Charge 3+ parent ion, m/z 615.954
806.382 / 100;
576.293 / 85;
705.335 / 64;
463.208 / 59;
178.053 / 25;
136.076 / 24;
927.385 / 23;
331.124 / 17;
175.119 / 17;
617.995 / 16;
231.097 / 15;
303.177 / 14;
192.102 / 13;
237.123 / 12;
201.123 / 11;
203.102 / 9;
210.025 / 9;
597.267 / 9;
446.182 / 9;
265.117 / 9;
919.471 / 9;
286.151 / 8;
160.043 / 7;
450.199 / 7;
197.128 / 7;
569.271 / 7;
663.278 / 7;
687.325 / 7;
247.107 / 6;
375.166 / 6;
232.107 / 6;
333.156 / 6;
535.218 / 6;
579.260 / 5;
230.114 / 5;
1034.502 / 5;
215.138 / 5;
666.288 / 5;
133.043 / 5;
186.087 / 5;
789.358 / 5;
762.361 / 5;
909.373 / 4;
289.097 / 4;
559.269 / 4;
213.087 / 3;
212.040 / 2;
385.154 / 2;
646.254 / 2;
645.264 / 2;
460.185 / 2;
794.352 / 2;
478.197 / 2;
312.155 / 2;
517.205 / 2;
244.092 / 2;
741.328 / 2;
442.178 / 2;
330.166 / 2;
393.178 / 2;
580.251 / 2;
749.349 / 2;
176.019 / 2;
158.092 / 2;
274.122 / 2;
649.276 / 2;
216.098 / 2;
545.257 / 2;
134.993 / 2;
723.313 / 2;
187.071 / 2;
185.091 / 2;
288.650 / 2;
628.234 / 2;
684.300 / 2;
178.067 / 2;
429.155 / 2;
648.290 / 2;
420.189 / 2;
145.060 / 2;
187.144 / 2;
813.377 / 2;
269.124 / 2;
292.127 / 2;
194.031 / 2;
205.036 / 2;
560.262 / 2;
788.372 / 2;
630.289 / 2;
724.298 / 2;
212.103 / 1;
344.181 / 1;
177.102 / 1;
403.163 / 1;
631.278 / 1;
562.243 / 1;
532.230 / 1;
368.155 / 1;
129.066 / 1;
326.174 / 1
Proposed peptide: YTQGFSGADITEIC[Carbamidomethyl]QR
How sure: firm
Monoisotopic mass: 1844.8363 Da | Matched intensity: 80% | Bond coverage: 14 of 15 | Observed mass: 1844.840 Da | Order not shown by the fragments: Y1-T2
Labelled peaks: 129.066 -> internal GA | 133.043 -> immonium C(cam) | 136.076 -> immonium Y | 145.060 -> internal SG | 158.092 -> y_1-NH3 | 175.119 -> y_1 | 186.087 -> internal QG | 187.071 -> internal AD | 187.144 -> internal IT-CO | 197.128 -> internal IT-H2O | 203.102 -> internal TE-CO | 212.103 -> internal TQ-H2O | 213.087 -> internal TE-H2O | 215.138 -> internal IT | 216.098 -> internal SGA | 230.114 -> internal TQ | 231.097 -> internal TE | 232.107 -> y_3^2+ | 237.123 -> a_2 | 244.092 -> internal GAD | 247.107 -> b_2-H2O | 265.117 -> b_2 | 274.122 -> internal IC[Carbamidomethyl] | 286.151 -> y_2-NH3 | 288.650 -> y_4^2+ | 289.097 -> internal C[Carbamidomethyl]Q | 303.177 -> y_2 | 312.155 -> internal DIT-H2O | 326.174 -> internal ITE-H2O | 330.166 -> internal DIT | 331.124 -> internal SGAD | 333.156 -> internal QGF | 344.181 -> internal ITE | 375.166 -> b_3-H2O | 385.154 -> internal EIC[Carbamidomethyl]-H2O | 393.178 -> b_3 | 403.163 -> internal EIC[Carbamidomethyl] | 420.189 -> internal QGFS | 446.182 -> y_3-NH3 | 450.199 -> b_4 | 463.208 -> y_3 | 559.269 -> y_4-NH3 | 569.271 -> a_5 | 576.293 -> y_4 | 579.260 -> b_5-H2O | 597.267 -> b_5 | 666.288 -> b_6-H2O | 684.300 -> b_6 | 687.325 -> y_5-H2O | 705.335 -> y_5 | 723.313 -> b_7-H2O | 724.298 -> b_7-NH3 | 741.328 -> b_7 | 788.372 -> y_6-H2O | 789.358 -> y_6-NH3 | 794.352 -> b_8-H2O | 806.382 -> y_6 | 909.373 -> b_9-H2O | 919.471 -> y_7 | 927.385 -> b_9 | 1034.502 -> y_8

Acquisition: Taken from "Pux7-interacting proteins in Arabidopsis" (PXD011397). Species: Arabidopsis thaliana. Liquid-grown seedlings; GFP-Trap immunoprecipitation, glycine elution; urea denaturation, reduction, chloroacetamide alkylation, trypsin digestion, C18 tip desalting; nanoLC C18 2 h gradient, Q Exactive Plus positive ESI, data-dependent top-10 HCD. Recorded for this sample: material: seedlings; medium: liquid GM medium; extract: GFP-Trap pull-down eluate. Peptides were generated by digestion with trypsin. The fragmentation method was HCD.